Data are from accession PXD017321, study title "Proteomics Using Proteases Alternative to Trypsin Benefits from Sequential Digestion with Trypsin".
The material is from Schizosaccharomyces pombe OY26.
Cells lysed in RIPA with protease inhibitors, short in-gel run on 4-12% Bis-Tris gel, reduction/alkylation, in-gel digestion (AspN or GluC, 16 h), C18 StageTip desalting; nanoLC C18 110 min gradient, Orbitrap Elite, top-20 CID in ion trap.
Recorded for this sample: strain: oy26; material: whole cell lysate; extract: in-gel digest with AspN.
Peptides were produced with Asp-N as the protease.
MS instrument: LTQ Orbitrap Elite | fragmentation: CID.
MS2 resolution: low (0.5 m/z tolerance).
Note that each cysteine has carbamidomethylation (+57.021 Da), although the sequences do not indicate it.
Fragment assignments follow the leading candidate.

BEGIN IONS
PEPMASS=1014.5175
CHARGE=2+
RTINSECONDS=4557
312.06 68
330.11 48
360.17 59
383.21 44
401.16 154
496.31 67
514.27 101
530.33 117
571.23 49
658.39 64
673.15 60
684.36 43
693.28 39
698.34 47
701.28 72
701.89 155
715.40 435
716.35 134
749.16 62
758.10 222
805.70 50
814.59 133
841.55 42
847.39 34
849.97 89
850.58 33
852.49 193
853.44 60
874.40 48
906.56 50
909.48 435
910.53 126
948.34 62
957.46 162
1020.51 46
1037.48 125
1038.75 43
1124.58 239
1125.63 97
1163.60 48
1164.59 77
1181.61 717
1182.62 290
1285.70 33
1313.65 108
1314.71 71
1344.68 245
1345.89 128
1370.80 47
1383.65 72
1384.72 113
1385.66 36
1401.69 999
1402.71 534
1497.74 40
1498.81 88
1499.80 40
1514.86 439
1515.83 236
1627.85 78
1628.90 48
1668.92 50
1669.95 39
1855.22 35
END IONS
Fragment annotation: b3-H2O at 312.06; b3 at 330.11; y3 at 360.17; b4-H2O at 383.21; b4 at 401.16; b5-H2O at 496.31; b5 at 514.27; y5 at 530.33; y6 at 658.39; b7 at 684.36; y7-NH3 at 698.34; y14++ at 701.28; y7 at 715.40; y7 isotope at 716.35; y15++ at 758.10; y16++ at 814.59; b8 at 847.39; y17++ at 849.97; y8 at 852.49; y8 isotope at 853.44; y18++ at 906.56; y9 at 909.48; y9 isotope at 910.53; y19++ at 957.46; y10-NH3 at 1020.51; y10 at 1037.48; y11 at 1124.58; y11 isotope at 1125.63; y12-H2O at 1163.60; y12-NH3 at 1164.59; y12 at 1181.61; y12 isotope at 1182.62; a13 at 1285.70; b13 at 1313.65; b13 isotope at 1314.71; y13 at 1344.68; b14 at 1370.80; y14-H2O at 1383.65; y14-NH3 at 1384.72; y14-NH3 isotope at 1385.66; y14 at 1401.69; y14 isotope at 1402.71; y15-NH3 at 1497.74; b15 at 1498.81; b15 isotope at 1499.80; y15 at 1514.86; y15 isotope at 1515.83; y16 at 1627.85; y16 isotope at 1628.90; b17 at 1668.92; b17 isotope at 1669.95
Peptide: DTLAIIGYGSQGHGQGLNAR
Confidence: 99%
Elemental formula: C86H138N28O29
Calculated monoisotopic mass: 2027.0185 Da
Mass error: +1.0 ppm
Cleavages seen: 16 of 19
Protein's organism: Schizosaccharomyces pombe
Neutral mass: 2027.020 Da